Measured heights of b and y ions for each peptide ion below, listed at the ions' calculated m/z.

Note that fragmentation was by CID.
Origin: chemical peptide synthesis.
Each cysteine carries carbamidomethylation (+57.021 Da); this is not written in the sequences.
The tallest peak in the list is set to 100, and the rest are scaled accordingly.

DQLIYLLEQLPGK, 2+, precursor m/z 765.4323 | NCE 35
- [1383.752,10] b12
- [1326.730,3] b11
- [1286.772,21] y11
- [1229.678,100] b10
- [1173.688,20] y10
- [1116.594,28] b9
- [1060.604,57] y9
- [988.535,27] b8
- [897.540,20] y8
- [859.492,29] b7
- [784.456,28] y7
- [746.408,41] b6
- [707.919,21] y12^2+
- [671.372,48] y6
- [643.890,13] y11^2+
- [633.324,18] b5
- [587.348,14] y10^2+
- [542.330,17] y5
- [530.805,5] y9^2+
- [470.261,20] b4
- [414.271,29] y4
- [392.732,6] y7^2+
- [357.177,29] b3
- [301.187,71] y3
- [244.093,16] b2

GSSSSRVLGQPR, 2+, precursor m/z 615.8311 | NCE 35
- [1056.543,12] b11
- [959.490,100] b10
- [831.432,15] b9
- [774.410,22] b8
- [669.404,55] y6
- [661.326,10] b7
- [587.320,5] y11^2+
- [570.336,58] y5
- [562.258,25] b6
- [543.804,15] y10^2+
- [528.775,5] b11^2+
- [500.288,8] y9^2+
- [457.252,65] y4
- [413.256,5] y7^2+
- [400.230,8] y3
- [272.172,25] y2
- [175.119,2] y1

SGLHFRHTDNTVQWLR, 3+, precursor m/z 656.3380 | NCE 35
- [1165.550,7] b10
- [1132.575,9] y9
- [1051.507,4] b9
- [1031.527,16] y8
- [940.487,6] y15^2+
- [936.480,1] b8
- [916.500,52] y7
- [911.977,4] y14^2+
- [896.948,13] b15^2+
- [855.435,66] y13^2+
- [840.406,18] b14^2+
- [835.432,12] b7
- [802.457,27] y6
- [786.905,100] y12^2+
- [747.366,25] b13^2+
- [713.371,22] y11^2+
- [701.409,21] y5
- [698.373,13] b6
- [683.337,12] b12^2+
- [635.320,36] y10^2+
- [633.802,25] b11^2+
- [602.341,54] y4
- [583.279,31] b10^2+
- [566.791,9] y9^2+
- [542.272,15] b5
- [526.257,49] b9^2+
- [516.267,3] y8^2+
- [474.282,16] y3
- [468.744,13] b8^2+
- [458.754,6] y7^2+
- [418.220,10] b7^2+
- [401.732,1] y6^2+
- [395.204,10] b4
- [351.208,1] y5^2+
- [349.690,4] b6^2+
- [301.674,3] y4^2+
- [288.203,4] y2
- [271.640,3] b5^2+
- [258.145,3] b3
- [237.645,3] y3^2+

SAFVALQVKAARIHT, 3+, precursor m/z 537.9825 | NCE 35
- [762.954,2] y14^2+
- [746.941,6] b14^2+
- [727.436,100] y13^2+
- [668.384,5] y6
- [653.901,36] y12^2+
- [604.367,38] y11^2+
- [568.849,15] y10^2+
- [526.310,2] y4
- [512.307,4] y9^2+
- [476.250,2] b5
- [448.277,2] y8^2+
- [405.213,4] b4
- [306.145,9] b3
- [159.076,1] b2

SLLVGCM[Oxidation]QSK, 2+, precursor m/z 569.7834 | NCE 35
- [992.454,6] b9
- [938.443,14] y8
- [905.422,4] b8
- [825.359,48] y7
- [777.363,2] b7
- [726.291,100] y6
- [669.269,12] y5
- [630.328,2] b6
- [526.267,1] y9^2+
- [509.239,4] y4
- [470.297,77] b5
- [413.276,34] b4
- [362.203,2] y3
- [314.207,45] b3
- [234.145,3] y2
- [201.123,15] b2

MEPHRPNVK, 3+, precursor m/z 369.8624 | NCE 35
- [488.770,9] y8^2+
- [457.277,1] y4
- [424.248,100] y7^2+
- [375.722,2] y6^2+
- [360.224,1] y3
- [358.143,5] b3
- [261.090,14] b2

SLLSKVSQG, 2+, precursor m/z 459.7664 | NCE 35
- [718.409,100] y7
- [715.435,7] b7
- [628.403,9] b6
- [605.325,46] y6
- [529.334,7] b5
- [518.293,9] y5
- [422.250,15] b8^2+
- [416.250,3] y8^2+
- [401.239,6] b4
- [390.198,7] y4
- [359.708,19] y7^2+
- [314.705,3] b6^2+
- [314.207,17] b3
- [291.130,4] y3
- [204.098,4] y2
- [201.123,44] b2

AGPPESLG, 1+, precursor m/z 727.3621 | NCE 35
- [656.325,1] y7
- [652.330,100] b7
- [599.304,87] y6
- [539.246,13] b6
- [502.251,5] y5
- [452.214,8] b5

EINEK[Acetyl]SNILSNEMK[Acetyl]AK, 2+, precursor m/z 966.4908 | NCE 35
- [1785.869,3] b15
- [1714.832,7] b14
- [1575.805,3] y13
- [1544.726,6] b13
- [1446.762,12] y12
- [1413.686,4] b12
- [1284.643,2] b11
- [1276.657,56] y11
- [1189.625,28] y10
- [1170.600,5] b10
- [1083.568,23] b9
- [1075.582,18] y9
- [970.484,2] b8
- [901.969,2] y15^2+
- [893.438,2] b15^2+
- [857.919,4] b14^2+
- [857.400,7] b7
- [849.413,100] y7
- [845.427,22] y14^2+
- [788.406,4] y13^2+
- [762.381,26] y6
- [743.357,5] b6
- [723.885,4] y12^2+
- [707.346,3] b12^2+
- [656.325,10] b5
- [648.339,14] y5
- [638.832,8] y11^2+
- [538.294,1] y9^2+
- [519.296,16] y4
- [486.219,4] b4
- [388.255,16] y3
- [357.177,2] b3

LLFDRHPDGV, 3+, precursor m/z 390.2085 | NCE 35
- [680.347,4] y6
- [528.267,21] y9^2+
- [526.270,20] b9^2+
- [497.759,6] b8^2+
- [471.725,100] y8^2+
- [398.191,1] y7^2+
- [340.677,13] y6^2+
- [323.190,2] b5^2+
- [290.135,3] y3
- [227.175,11] b2
- [175.108,4] y2
- [118.086,1] y1